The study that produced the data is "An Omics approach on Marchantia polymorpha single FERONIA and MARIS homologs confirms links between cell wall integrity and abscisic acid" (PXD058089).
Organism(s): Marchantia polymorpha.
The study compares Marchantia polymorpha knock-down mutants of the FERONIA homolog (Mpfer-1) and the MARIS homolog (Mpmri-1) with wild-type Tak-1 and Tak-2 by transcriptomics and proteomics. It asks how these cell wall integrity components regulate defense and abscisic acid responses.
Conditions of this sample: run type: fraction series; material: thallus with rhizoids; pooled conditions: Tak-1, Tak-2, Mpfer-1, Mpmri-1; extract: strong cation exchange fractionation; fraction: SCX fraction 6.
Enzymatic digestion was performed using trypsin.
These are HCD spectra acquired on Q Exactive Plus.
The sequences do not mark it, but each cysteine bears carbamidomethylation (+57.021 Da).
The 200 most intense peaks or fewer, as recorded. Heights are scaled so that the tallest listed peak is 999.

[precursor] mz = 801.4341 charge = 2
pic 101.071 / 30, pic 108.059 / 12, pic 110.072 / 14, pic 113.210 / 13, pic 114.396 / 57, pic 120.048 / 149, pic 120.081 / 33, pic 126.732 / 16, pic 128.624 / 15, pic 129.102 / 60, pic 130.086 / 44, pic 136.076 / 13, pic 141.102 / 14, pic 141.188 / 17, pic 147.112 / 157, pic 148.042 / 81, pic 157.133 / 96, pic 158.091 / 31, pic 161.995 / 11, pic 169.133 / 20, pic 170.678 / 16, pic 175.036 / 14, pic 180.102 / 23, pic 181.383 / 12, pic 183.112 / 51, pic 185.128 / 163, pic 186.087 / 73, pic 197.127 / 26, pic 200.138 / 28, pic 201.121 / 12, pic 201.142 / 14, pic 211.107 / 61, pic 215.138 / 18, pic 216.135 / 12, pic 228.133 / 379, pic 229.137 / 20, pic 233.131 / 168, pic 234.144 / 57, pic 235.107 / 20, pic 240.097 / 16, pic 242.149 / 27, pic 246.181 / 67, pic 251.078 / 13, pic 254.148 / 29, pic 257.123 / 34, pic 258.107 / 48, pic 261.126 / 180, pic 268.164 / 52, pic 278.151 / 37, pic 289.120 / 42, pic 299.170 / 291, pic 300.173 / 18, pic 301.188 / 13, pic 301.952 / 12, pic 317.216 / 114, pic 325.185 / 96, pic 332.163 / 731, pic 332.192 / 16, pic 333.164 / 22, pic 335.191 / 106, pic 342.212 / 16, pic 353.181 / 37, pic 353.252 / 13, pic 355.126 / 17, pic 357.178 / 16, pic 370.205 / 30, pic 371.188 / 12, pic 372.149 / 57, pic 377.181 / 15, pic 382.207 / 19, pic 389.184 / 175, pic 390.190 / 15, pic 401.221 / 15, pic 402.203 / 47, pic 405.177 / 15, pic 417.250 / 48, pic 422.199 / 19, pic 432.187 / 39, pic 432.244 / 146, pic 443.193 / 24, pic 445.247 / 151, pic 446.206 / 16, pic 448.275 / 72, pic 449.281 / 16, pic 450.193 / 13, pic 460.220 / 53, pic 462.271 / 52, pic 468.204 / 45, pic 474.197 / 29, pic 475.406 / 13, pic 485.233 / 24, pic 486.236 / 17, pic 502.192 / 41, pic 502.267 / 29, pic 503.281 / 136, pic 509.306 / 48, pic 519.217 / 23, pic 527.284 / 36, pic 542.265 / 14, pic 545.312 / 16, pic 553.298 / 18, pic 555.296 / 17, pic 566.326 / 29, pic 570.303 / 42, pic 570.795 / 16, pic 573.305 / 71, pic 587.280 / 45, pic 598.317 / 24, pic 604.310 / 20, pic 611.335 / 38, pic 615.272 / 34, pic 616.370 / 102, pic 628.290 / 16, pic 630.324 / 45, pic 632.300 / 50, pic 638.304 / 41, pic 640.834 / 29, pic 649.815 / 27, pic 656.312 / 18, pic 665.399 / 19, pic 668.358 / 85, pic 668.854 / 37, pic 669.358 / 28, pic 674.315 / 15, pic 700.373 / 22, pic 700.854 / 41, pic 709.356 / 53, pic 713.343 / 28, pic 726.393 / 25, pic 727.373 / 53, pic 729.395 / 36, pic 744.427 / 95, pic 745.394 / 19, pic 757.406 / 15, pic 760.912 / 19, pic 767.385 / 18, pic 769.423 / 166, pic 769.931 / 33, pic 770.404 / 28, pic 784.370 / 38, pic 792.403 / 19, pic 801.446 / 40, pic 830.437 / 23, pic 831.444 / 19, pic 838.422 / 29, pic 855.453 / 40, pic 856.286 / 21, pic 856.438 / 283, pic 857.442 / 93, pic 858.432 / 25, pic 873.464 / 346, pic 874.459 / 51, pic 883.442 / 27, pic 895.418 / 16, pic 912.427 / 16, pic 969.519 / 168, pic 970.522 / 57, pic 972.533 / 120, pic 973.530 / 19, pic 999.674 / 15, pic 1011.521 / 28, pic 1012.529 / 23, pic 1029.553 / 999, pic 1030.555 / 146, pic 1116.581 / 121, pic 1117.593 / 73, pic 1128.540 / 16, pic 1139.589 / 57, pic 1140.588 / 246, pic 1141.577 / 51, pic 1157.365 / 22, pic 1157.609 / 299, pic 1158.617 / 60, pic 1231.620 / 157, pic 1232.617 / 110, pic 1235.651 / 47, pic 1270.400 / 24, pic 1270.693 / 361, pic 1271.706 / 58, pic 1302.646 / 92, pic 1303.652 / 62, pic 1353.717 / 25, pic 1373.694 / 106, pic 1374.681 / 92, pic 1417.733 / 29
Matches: {"ALM[Oxidation]LQGVEQLADAVK": 0.99}
Elemental formula: C69H120N18O23S | Calculated monoisotopic mass: 1600.8494 Da | Share of listed intensity explained: 55% | Backbone bonds with an ion: 13 of 14 | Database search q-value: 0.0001 | Residues whose order the peaks leave open: A1-L2
Peak annotations:
- y1, 147.11
- y2, 246.18
- y3, 317.22
- y4, 432.24
- y5, 503.28
- y6, 616.37
- y7, 744.43
- y8, 873.46
- y9, 972.53
- y10, 1029.55
- y11, 1157.61
- y12, 1270.69
- y13, 1417.73
- b2, 185.13
- b3, 332.16
- b4, 445.25
- b5, 573.31
- b6, 630.32
- b7, 729.40
- b8, 858.43
- y1-H2O, 129.10
- y1-NH3, 130.09
- y8-H2O, 855.45
- y8-NH3, 856.44
- y11-NH3, 1140.59
- y11-H2O++, 570.30
- y11-NH3++, 570.80
- y13-NH3++, 700.85
- b3-CH4SO, 268.16
- b5-CH4SO, 509.31
- b5-H2O, 555.30
- b6-CH4SO, 566.33
- b7-CH4SO, 665.40
- a2, 157.13
- a4, 417.25
- a5, 545.31
- a8, 830.44
- int. QG-CO, 158.09
- int. QG, 186.09
- int. LM[Oxidation]-CO, 233.13
- int. EQ-H2O, 240.10
- int. LQ, 242.15
- int. EQ, 258.11
- int. LM[Oxidation], 261.13
- int. VEQ, 357.18
- int. M[Oxidation]LQ, 389.18
- int. M[Oxidation]LQG, 446.21
- int. LM[Oxidation]LQ, 502.27
- imm Q, 101.07
- b3 13C, 333.16
- int. M[Oxidation]LQ 13C, 390.19
- a8 13C, 831.44
- y8-NH3 13C, 857.44
- y8 13C, 874.46
- y9 13C, 973.53
- y10 13C, 1030.56
- y11 13C, 1158.62
- y12 13C, 1271.71
Likely interfering peptide: INAADFLSTGYLTSK, 2+, precursor 800.92. Ions: b2 228.13, y2 234.14, b3 299.17, y3 335.19, b4 370.21, y4 448.28, b5 485.23, y5 611.34, b6 632.30, y6 668.36, y9 969.52, y11 1231.62, y12 1302.65, y13 1373.69